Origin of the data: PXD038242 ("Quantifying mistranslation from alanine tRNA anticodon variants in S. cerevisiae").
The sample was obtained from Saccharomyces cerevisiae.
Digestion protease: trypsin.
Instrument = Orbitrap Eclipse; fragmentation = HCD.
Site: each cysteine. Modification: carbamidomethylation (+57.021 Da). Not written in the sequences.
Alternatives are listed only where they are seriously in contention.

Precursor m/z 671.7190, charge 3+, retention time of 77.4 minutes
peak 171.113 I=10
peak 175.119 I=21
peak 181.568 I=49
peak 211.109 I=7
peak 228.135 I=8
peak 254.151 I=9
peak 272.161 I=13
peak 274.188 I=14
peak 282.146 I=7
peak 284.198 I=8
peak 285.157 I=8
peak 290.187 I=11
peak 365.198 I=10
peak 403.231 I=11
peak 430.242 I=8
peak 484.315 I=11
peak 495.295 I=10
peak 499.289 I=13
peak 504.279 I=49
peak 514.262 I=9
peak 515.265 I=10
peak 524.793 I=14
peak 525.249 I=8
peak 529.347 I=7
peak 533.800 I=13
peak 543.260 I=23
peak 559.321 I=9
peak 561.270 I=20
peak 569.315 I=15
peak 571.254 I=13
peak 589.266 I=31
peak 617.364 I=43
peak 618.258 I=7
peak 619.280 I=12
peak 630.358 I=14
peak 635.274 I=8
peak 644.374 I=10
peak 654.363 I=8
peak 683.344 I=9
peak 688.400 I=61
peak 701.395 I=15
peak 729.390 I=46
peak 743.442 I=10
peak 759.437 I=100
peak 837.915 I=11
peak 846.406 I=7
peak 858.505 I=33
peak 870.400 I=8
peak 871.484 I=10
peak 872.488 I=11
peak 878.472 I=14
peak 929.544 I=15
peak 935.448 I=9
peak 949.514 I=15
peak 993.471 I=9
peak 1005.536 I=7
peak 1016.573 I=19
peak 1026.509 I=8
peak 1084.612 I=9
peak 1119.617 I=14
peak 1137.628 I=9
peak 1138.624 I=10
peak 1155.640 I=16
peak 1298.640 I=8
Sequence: LGTLVNQK[+42.0106]TSAVAALTEVR
Posterior probability: 99%
Elemental formula: C87H153N25O29
Matched intensity: 50%
Backbone bonds with an ion: 15 of 18
Measured neutral mass: 2012.135 Da
Interpreted peaks:
175.12	y1 +R
274.19	y2 +V
403.23	y3 +E
504.28	y4 +T
617.36	y5 +L
688.40	y6 +A
759.44	y7 +A
858.51	y8 +V
929.54	y9 +A
1016.57	y10 +S
559.32	y11²⁺ +T
644.37	y12²⁺ +K[+42.0106]
171.11	b2 +LG
272.16	b3 +T
484.32	b5 +LV
499.29	b9²⁺
1084.61	b10 +S
1155.64	b11 +A
254.15	b3-H2O
533.80	b10-H2O²⁺
1137.63	b11-H2O
569.32	b11-H2O²⁺
514.26	internal-NQK[+42.0106]T
1138.62	b11-H2O iso1